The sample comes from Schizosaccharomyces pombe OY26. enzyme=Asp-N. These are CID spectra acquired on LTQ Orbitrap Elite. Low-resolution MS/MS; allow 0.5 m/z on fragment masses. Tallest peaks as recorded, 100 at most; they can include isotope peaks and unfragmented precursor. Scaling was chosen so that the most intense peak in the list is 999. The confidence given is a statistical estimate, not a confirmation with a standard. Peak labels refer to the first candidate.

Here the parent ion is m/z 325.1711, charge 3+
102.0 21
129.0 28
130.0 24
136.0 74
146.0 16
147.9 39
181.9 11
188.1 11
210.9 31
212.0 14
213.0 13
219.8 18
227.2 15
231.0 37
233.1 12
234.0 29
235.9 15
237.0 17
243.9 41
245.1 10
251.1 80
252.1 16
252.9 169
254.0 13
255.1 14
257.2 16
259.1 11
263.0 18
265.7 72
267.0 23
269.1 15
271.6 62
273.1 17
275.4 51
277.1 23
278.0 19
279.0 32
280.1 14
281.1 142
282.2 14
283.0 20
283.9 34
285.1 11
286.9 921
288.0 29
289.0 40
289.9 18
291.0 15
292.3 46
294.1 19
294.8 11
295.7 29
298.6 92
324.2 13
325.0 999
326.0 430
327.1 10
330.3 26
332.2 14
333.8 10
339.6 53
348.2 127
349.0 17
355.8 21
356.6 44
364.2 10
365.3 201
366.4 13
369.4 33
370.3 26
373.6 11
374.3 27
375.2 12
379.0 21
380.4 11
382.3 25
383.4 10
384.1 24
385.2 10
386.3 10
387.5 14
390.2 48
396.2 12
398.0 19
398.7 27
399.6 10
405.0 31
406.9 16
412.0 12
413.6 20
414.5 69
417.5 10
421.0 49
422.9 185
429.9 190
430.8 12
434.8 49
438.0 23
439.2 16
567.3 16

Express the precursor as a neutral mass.
Result 972.491 Da; calc: (m/z − 1.00728) × 3.

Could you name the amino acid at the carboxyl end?
Glutamate, i.e. E.

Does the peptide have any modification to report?
Nope.

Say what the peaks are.
y5 2+ (348.2), y6 2+ +Y (429.9), y6 3+ (286.9), b2 +DY (279.0), a2 (251.1), Y immonium (136.0)

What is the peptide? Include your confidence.
  DYKKKYE	high, 98%

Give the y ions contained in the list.
y5 and y6.

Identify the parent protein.
Keratin, type II cytoskeletal 2 epidermal (KRT2, P35908, Homo sapiens), residues 263 to 269.